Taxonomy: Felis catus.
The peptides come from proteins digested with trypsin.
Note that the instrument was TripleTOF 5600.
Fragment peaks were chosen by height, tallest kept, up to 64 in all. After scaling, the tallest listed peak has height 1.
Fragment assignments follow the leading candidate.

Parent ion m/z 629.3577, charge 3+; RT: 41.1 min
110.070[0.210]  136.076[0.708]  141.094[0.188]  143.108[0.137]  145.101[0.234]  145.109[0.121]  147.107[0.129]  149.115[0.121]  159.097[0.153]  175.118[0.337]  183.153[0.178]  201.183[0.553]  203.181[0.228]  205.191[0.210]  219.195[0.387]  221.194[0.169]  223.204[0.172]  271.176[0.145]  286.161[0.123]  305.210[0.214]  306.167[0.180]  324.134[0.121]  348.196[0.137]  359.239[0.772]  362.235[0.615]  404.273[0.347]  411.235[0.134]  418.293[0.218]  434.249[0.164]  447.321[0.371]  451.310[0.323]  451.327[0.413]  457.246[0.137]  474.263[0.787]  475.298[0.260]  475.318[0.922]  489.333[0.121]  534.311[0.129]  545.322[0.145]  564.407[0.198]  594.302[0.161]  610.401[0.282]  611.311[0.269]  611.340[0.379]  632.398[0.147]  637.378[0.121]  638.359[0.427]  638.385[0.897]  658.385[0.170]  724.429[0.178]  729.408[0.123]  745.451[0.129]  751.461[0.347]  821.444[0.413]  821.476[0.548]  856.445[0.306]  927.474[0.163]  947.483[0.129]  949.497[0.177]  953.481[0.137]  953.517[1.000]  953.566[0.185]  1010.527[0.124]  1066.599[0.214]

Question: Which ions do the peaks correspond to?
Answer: 175.118 (y1+) | 359.239 (y3+) | 362.235 (b1+) | 475.318 (b2+) | 638.385 (b3+) | 751.461 (b4+) | 953.517 (b6+) | 1066.599 (b7+) | 271.176 (y2-NH3+) | 447.321 (a2+) | 110.070 (H immonium) | 136.076 (Y immonium) | 305.210 (whole tag)

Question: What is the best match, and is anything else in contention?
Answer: [iTRAQ8plex]-GLYLSDIPIHNALR - near certain

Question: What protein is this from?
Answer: Guanylate cyclase soluble subunit alpha-1 (GUCY1A1, A0ABI7XZ10), residues 397 to 410.

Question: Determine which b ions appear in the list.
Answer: b1, b2, b3, b4, b6 and b7.